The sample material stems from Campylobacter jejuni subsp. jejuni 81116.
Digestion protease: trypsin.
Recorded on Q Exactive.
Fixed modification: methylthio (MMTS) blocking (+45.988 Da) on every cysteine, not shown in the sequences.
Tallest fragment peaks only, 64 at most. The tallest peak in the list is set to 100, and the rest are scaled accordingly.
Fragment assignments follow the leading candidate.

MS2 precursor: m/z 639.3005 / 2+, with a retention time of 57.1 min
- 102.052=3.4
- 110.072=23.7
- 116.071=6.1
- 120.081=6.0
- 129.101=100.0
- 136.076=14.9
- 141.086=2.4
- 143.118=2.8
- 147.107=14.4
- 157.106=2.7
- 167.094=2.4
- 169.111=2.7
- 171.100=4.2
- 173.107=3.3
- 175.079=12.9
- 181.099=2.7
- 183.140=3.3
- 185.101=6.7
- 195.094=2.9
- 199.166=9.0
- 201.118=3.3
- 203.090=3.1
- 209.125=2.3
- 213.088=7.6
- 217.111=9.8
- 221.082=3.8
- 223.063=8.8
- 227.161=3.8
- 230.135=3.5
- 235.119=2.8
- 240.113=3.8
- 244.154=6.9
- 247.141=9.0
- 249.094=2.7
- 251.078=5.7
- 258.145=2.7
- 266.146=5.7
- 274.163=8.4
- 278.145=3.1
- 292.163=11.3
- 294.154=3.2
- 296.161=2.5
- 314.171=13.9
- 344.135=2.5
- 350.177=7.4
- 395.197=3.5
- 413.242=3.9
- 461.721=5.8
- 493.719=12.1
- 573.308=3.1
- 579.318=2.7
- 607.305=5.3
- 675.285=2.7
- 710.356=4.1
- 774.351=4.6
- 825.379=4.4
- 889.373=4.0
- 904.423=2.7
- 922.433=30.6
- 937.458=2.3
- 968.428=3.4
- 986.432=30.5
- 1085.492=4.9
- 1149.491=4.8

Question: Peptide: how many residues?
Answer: 10 residues.

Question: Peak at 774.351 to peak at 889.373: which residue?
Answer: The gap equals 115.022 and corresponds to aspartate (D), which has a residue mass of 115.027.

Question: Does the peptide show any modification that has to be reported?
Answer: Yes, the peptide is modified: oxidation on M9.

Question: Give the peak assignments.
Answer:
  294.154 y(2)
  395.197 y(3)
  774.351 y(6)
  889.373 y(7)
  986.432 y(8)
  493.719 y(8)(2+)
  1149.491 y(9)
  292.163 b(2)
  129.101 y(1)-18
  579.318 y(5)-64
  710.356 y(6)-64
  825.379 y(7)-64
  922.433 y(8)-64
  968.428 y(8)-18
  461.721 y(8)-64(2+)
  1085.492 y(9)-64
  120.081 imm F
  136.076 imm Y

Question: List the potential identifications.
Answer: KYPDMTFTM[Oxidation]K
Probability: 0.98

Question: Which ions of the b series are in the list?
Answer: b2.

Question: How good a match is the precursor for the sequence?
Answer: The calculated m/z equals 639.2989; accordingly, the error equals +2.6 ppm.

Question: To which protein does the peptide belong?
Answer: Polyisoprenoid-binding protein (BG735_03575, A0A5T0PXU1), residues 98 to 107 (shared; other genes: 14).

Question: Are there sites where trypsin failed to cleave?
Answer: Yes: after K1 (1 in all).